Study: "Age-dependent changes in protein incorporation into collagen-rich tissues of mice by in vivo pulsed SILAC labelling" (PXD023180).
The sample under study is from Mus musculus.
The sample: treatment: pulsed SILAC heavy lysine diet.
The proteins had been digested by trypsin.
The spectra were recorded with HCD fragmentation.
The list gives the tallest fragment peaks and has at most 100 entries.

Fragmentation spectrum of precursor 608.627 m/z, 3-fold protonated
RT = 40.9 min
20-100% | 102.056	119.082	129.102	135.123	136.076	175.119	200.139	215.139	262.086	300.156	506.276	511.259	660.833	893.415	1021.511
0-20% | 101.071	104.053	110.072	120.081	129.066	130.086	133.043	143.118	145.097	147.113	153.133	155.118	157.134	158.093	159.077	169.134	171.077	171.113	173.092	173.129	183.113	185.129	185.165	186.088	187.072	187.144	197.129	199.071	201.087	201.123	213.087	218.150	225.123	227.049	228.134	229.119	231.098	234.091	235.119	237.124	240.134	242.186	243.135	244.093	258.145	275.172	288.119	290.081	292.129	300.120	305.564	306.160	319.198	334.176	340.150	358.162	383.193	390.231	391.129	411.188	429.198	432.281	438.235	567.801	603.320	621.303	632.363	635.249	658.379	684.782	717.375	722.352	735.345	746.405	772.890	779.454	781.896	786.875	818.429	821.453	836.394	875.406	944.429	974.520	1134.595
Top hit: TC[Carbamidomethyl]EIDALKGTNDSLMR
ID confidence: secure, 99%
Competing matches: none in contention
Elemental formula: C73H126N22O28S2
Bond coverage: 13 of 15
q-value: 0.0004
Specificity: one end was not made by the enzyme
Residues whose order the peaks leave open: T1-C2, S13-L14
Assignments:
Imm-E 102.056
Imm-M 104.053
Imm-C(cam) 133.043
y(1)-NH3 158.093
y(1) 175.119
a(2) 234.091
b(2) 262.086
int IDA 300.156
y(2) 306.160
int EID-H2O 340.150
int EID 358.162
b(3) 391.129
int EIDA 429.198
y(4) 506.276
y(9)²⁺ 511.259
y(10)²⁺ 567.801
y(11)²⁺ 603.320
y(5) 621.303
y(12)²⁺ 660.833
y(13)²⁺ 717.375
y(6) 735.345
y(14)-H2O²⁺ 772.890
y(14)²⁺ 781.896
y(7) 836.394
y(8)-H2O 875.406
y(8) 893.415
y(9) 1021.511
y(10) 1134.595